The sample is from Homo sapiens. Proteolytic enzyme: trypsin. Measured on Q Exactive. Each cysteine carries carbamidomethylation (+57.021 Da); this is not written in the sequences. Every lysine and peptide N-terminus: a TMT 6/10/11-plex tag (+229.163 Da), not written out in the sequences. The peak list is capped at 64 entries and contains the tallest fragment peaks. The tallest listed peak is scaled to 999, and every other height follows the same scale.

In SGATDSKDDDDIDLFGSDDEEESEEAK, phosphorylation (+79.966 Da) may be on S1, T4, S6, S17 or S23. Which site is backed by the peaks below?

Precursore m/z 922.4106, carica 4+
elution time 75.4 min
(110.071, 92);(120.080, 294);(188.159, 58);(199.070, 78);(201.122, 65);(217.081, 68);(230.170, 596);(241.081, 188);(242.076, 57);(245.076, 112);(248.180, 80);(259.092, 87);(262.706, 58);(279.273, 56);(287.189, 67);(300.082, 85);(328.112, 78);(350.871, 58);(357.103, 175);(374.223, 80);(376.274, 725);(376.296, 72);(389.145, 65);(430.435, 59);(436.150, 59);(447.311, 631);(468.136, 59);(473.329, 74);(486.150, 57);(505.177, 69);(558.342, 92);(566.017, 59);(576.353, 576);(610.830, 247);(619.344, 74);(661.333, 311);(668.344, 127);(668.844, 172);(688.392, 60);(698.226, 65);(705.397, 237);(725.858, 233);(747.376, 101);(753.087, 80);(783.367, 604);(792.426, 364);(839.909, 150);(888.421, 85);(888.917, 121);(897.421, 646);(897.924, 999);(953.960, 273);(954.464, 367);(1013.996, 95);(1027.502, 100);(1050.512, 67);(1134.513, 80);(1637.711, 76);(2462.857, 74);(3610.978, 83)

The answer is S17, corresponding to SGATDSKDDDDIDLFGS[+79.9663]DDEEESEEAK. y(5) at 792.426 and y(7) at 1050.512 will fit S17 but will not fit S23. S17 fits b(11)(2+) at 783.367, b(13)(2+) at 897.421 and b(14)(2+) at 953.960; the alternative, S6, fails to. A fit to b(5) at 661.333, b(11)(2+) at 783.367 and b(13)(2+) at 897.421 is obtained with S17 and not with T4.

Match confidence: secure, 98%
Matched peaks:
m/z 120.080: immonium F
m/z 199.070: int. TD-18
m/z 217.081: int. TD
m/z 230.170: cleaved tag
m/z 241.081: int. EE-18
m/z 245.076: int. DE
m/z 259.092: int. EE
m/z 374.223: b(2)
m/z 376.274: y(1)
m/z 447.311: y(2)
m/z 558.342: y(3)-18
m/z 576.353: y(3)
m/z 610.830: b(8)(2+)
m/z 661.333: b(5)
m/z 668.344: b(9)(2+)
m/z 668.844: b(9)(2+)+i
m/z 705.397: y(4)
m/z 725.858: b(10)(2+)
m/z 783.367: b(11)(2+)
m/z 792.426: y(5)
m/z 839.909: b(12)(2+)
m/z 888.421: b(13)-18(2+)
m/z 888.917: b(13)-17(2+)
m/z 897.421: b(13)(2+)
m/z 897.924: b(13)(2+)+i
m/z 953.960: b(14)(2+)
m/z 954.464: b(14)(2+)+i
m/z 1027.502: b(15)(2+)
m/z 1050.512: y(7)